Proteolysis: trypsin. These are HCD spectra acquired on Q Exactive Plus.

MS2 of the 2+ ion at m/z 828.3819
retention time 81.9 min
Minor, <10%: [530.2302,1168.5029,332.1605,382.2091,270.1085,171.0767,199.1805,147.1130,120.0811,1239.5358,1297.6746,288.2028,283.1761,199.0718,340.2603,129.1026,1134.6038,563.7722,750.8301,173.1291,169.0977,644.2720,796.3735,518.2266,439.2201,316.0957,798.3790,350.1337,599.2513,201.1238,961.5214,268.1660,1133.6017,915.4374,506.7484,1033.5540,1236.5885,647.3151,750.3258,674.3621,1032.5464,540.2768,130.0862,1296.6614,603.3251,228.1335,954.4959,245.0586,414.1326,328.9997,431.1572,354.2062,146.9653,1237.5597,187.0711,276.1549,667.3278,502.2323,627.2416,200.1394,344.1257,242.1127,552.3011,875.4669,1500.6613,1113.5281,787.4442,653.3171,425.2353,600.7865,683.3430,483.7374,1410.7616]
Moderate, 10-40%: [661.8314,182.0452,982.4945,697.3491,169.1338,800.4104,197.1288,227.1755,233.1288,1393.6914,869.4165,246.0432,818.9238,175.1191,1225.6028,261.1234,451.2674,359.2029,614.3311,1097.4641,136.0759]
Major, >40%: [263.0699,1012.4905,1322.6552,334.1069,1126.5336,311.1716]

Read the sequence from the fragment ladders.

In neutral form, the 2+ precursor at m/z 828.3819 has a mass of 1654.749 Da.

From a start of water plus a proton (19.018), the y ions read from the C-terminal end:
y1 175.1191: +156.1013 = R
y2 288.2028: +113.0837 = L/I
y3 451.2674: +163.0646 = Y
y4 614.3311: +163.0637 = Y
y5 800.4104: +186.0793 = W
y6 915.4374: +115.0270 = D
y7 1012.4905: +97.0531 = P
y8 1126.5336: +114.0431 = N
y9 1225.6028: +99.0692 = V
y10 1322.6552: +97.0524 = P
y11 1393.6914: +71.0362 = A
Delta mass, final y ion to intact peptide (MH+): 262.07 = a gap that may be D + M(+15.99), or M + M (this step gives no order)

b ions: N-terminus first, starting mass one proton (1.007):
b2 263.0699: +262.0626 = a gap that may be D + M(+15.99), or M + M (this step gives no order)
b3 334.1069: +71.0370 = A
b4 431.1572: +97.0503 = P
b5 530.2302: +99.0730 = V
b6 644.2720: +114.0418 = N

The steps fix {262.0626}APVNPDWYYLR, where a mass stands for residues that they leave open. Leu and Ile weigh the same, so both are written L.

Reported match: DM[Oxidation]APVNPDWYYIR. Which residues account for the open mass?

262.0626 = DM[Oxidation] (calculated 262.062)
Peptide mass: 1654.745 Da (calculated).

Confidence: 99%
Marked peaks: 136.0759: Imm-Y, 169.0977: internal AP, 169.1338: internal PV-28, 175.1191: y1, 197.1288: internal PV, 199.0718: b2-64, 245.0586: b2-18, 263.0699: b2, 268.1660: internal APV, 270.1085: b3-64, 288.2028: y2, 311.1716: internal PVN, 316.0957: b3-18, 334.1069: b3, 382.2091: internal APVN, 431.1572: b4, 451.2674: y3, 502.2323: a5, 506.7484: y7^2, 530.2302: b5, 563.7722: y8^2, 614.3311: y4, 627.2416: b6-17, 644.2720: b6, 653.3171: y10-17^2, 661.8314: y10^2, 697.3491: y11^2, 800.4104: y5, 915.4374: y6, 1012.4905: y7, 1126.5336: y8, 1225.6028: y9, 1322.6552: y10, 1393.6914: y11